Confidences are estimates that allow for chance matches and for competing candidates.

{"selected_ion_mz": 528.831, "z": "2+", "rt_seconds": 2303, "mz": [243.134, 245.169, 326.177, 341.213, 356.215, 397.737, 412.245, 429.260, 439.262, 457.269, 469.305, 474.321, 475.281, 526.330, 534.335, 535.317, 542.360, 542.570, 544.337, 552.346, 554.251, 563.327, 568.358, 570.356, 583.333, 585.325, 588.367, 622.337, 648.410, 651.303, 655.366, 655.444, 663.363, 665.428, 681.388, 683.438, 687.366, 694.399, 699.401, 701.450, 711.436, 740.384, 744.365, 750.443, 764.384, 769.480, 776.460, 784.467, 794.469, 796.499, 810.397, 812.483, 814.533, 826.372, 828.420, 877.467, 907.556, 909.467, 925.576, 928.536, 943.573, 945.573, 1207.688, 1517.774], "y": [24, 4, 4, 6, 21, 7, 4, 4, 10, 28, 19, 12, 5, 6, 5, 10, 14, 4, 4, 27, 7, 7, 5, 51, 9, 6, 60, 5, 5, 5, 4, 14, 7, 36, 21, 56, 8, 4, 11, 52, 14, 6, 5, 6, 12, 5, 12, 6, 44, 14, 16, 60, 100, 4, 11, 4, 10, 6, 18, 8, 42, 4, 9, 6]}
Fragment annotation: y4 474.321; y5 588.367; y6 701.450; y7 814.533; y8 943.573; b2 243.134; b3 356.215; b4 469.305; b5 583.333; b6 711.436; b7 812.483; b8 925.576; y5-H2O 570.356; y6-H2O 683.438; b6-NH3 694.399; b7-H2O 794.469; b7-H2O^2 397.737; b8-H2O 907.556; int. IIN 341.213; int. INKT 457.269
Plausible peptides:
* IEIINKTIL (confident)
Theoretical neutral mass: 1055.6590 Da
Share of listed intensity explained: 63%
Cleavages seen: 8 of 8
Protein match: Ornithine aminotransferase, mitochondrial (OAT, P04181)
Residues: 429-437
Organism: Homo sapiens
Neutral mass: 1055.647 Da

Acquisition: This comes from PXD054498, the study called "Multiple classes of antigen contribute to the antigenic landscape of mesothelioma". Taxon: Homo sapiens. Measurement was carried out with no protease digestion. Recorded on Bruker Daltonics timsTOF series.